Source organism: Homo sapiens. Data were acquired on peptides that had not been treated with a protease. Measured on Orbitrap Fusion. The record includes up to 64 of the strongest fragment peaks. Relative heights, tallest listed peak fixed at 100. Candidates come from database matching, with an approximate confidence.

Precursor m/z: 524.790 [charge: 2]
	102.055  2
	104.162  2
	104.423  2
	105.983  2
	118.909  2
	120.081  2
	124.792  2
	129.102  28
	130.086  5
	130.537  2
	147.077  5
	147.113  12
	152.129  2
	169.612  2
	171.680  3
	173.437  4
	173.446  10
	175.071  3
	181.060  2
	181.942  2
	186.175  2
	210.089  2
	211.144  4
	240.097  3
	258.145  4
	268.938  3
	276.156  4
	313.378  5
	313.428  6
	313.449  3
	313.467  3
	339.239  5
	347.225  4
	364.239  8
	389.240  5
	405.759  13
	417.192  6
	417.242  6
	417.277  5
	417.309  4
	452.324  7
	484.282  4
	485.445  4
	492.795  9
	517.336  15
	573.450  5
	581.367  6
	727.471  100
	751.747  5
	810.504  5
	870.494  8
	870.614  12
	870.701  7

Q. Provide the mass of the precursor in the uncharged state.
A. Neutral mass: 1047.565 Da; formula: (m/z − 1.00728) × 2.

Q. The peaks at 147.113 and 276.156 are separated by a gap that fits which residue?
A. The gap comes to 129.043. The residue that fits is glutamate (E), residue mass 129.043.

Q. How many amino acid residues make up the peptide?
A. Residues: 9.

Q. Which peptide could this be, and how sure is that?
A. {"SSM(ox)PIKIEK": "99%"}

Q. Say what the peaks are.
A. 147.113 y1+, 276.156 y2+, 389.240 y3+, 517.336 y4+, 727.471 y6+, 364.239 y6++, 175.071 b2+, 129.102 y1-H2O+, 130.086 y1-NH3+, 258.145 y2-H2O+, 810.504 y7-CH4SO+, 147.077 a2+, 211.144 int PI, 339.239 int PIK, 452.324 int PIKI, 581.367 int PIKIE, 102.055 immonium E

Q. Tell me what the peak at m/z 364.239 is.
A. m/z 364.239 corresponds to y6++, i.e. the last 6 residues (PIKIEK), charge 2+.

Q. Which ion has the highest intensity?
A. Peak at m/z 727.471, assigned y6+: the last 6 residues (PIKIEK), charge 1+.

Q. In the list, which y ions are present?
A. y1, y2, y3, y4 and y6.